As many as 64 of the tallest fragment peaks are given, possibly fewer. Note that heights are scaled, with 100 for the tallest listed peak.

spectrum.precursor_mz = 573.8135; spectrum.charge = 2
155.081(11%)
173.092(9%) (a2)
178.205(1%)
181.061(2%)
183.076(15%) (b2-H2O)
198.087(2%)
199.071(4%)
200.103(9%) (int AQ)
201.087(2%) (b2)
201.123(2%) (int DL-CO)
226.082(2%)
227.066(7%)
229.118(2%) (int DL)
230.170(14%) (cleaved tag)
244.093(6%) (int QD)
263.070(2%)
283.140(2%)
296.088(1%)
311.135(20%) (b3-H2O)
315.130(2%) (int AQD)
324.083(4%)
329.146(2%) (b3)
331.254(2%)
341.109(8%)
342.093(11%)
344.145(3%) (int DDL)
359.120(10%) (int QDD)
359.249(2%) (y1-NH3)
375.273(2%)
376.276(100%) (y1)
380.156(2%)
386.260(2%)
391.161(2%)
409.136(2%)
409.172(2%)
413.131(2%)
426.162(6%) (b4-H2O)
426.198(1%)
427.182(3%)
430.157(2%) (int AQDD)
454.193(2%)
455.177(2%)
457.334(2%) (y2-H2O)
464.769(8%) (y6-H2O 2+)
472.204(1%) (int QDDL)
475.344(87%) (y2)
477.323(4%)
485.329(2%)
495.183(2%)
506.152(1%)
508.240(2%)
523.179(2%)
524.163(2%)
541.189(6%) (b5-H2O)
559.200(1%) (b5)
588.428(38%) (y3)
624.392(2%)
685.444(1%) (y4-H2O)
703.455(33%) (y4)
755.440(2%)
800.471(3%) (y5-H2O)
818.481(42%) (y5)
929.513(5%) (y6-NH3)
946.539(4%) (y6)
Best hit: EAQDDLVK(tmt)
Reliability: very strong
Formula: C46[13C]4H84N11[15N]O18
Monoisotopic mass: 1145.6131 Da
Precursor mass error: -0.6 ppm
Explained intensity: 81%
Bonds covered: 6 of 7
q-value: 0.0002
Precursor neutral mass: 1145.612 Da
Order taken from the database: E1-A2

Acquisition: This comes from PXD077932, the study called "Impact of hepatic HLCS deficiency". organism=Mus musculus. Sample details: run type: fraction series; material: liver; genotype: Hlcs floxed; time: 24 h fasted; tmt mix: eGFP-injected control and iCre-injected Hlcs liver knockout; fraction: 19. The peptides result from digestion with trypsin. MS2 spectra: HCD, acquired on Orbitrap Fusion Lumos.